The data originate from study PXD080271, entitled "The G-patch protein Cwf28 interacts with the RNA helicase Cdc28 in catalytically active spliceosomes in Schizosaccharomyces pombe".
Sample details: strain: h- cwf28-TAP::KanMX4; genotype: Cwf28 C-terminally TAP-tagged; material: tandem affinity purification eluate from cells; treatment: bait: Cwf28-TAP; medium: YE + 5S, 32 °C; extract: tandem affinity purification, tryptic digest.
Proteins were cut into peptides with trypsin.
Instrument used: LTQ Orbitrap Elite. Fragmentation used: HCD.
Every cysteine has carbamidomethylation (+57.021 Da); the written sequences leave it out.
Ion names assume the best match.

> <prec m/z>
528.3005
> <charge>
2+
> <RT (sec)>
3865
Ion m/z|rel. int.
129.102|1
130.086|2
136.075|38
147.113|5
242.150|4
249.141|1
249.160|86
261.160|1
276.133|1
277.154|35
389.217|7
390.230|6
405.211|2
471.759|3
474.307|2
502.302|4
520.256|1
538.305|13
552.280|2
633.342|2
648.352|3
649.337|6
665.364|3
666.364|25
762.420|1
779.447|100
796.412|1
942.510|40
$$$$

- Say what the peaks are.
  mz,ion
129.102,y1-H2O
130.086,y1-NH3
136.075,immonium Y
147.113,y1
242.150,int LQ
249.160,a2
261.160,int FL
276.133,int QF
277.154,b2
389.217,int LQF
390.230,y6^2
405.211,int YLQ
471.759,y7^2
502.302,int LQFL
520.256,int QFLM
538.305,y4
552.280,int YLQF
649.337,y5-NH3
665.364,b5
666.364,y5
762.420,y6-NH3
779.447,y6
942.510,y7

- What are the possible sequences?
  LYLQFLMK
How sure: near certain

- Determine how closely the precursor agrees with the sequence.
  Taking 528.3015 as the calculated m/z, the error equals -2.0 ppm.

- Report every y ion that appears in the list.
  y1, y4, y5, y6 and y7.